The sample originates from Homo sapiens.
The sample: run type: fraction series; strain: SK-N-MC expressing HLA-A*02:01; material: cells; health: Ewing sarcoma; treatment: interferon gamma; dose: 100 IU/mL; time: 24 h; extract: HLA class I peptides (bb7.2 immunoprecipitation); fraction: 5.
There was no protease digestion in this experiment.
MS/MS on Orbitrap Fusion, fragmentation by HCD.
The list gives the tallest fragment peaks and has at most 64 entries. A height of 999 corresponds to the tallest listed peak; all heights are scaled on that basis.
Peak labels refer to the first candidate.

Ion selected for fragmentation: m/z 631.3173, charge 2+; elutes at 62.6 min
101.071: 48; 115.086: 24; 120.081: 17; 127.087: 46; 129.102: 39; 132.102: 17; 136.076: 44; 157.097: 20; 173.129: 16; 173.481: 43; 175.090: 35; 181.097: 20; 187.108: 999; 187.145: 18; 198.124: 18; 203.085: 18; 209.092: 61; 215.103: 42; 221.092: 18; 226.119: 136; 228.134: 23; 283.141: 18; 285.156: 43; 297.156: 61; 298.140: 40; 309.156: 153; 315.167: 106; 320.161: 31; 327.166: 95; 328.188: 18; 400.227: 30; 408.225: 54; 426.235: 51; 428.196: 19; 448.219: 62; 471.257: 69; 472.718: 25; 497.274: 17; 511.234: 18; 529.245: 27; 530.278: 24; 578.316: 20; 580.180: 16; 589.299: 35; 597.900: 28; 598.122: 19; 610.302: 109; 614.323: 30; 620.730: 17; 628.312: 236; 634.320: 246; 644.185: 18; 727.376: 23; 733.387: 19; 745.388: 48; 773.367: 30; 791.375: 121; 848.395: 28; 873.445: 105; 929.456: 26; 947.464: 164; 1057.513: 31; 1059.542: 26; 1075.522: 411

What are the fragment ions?
187.11	y2
315.17	y3
471.26	y5
634.32	y6
733.39	y7
1059.54	y10
203.09	b2
428.20	b4
529.25	b5
628.31	b6
791.38	b7
848.40	b8
947.46	b9
1075.52	b10
297.16	y3-18
298.14	y3-17
511.23	b5-18
610.30	b6-18
773.37	b7-18
929.46	b9-18
1057.51	b10-18
175.09	a2
129.10	int. GV-28
157.10	int. GV
198.12	int. PQ-28
221.09	int. YG
226.12	int. PQ
228.13	int. VQ
285.16	int. GVQ
309.16	int. PQT-18
320.16	int. VYG
327.17	int. PQT
426.24	int. PQTV
448.22	int. YGVQ
589.30	int. PQTVY
101.07	Imm-Q
136.08	Imm-Y

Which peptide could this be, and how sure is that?
AMPQTVYGVQPA
Posterior probability: 0.99

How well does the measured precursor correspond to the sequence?
The calculated value is m/z 631.3159, and the resulting error is +2.2 ppm.